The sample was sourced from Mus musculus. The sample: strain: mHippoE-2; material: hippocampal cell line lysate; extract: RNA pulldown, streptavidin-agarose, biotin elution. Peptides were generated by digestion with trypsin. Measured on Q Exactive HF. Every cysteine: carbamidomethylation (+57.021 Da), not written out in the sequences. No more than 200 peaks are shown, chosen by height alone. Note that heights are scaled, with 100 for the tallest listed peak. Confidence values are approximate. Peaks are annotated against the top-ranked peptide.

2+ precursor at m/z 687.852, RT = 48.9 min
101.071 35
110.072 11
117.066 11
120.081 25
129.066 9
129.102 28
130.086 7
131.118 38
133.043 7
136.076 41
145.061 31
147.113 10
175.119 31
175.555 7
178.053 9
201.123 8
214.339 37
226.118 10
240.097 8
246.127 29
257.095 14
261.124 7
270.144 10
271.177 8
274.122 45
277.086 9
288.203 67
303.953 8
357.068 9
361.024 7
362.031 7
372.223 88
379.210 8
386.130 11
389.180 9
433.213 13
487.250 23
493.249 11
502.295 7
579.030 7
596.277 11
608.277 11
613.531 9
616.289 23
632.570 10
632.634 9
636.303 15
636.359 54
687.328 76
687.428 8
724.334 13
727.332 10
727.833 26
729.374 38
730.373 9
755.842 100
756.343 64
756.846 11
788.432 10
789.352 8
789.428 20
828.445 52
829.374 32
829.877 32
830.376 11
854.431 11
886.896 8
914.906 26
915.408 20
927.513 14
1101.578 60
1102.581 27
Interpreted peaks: y1+ +K 147.113, y3+ +PQ 372.223, y4+ +D 487.250, y5+ +E 616.289, y6+ +I 729.374, y7+ +V 828.445, y8+ +V 927.513, y10+ +SS 1101.578, b2+ +LC 274.122, y1-H2O+ 129.102, y1-NH3+ 130.086, a2+ 246.127, immonium Q 101.071, immonium C(cam) 133.043, y6+ 13C 730.373, y10+ 13C 1102.581
Best candidate: LCSSVVIEDPQK
Confidence: 99%
Mods: only the fixed ones
Elemental formula: C58H99N15O21S
Calculated monoisotopic mass: 1373.6861 Da
Matched intensity: 31%
From protein: Cingulin-like protein 1 (Cgnl1, Q6AW69)
Neutral mass: 1373.689 Da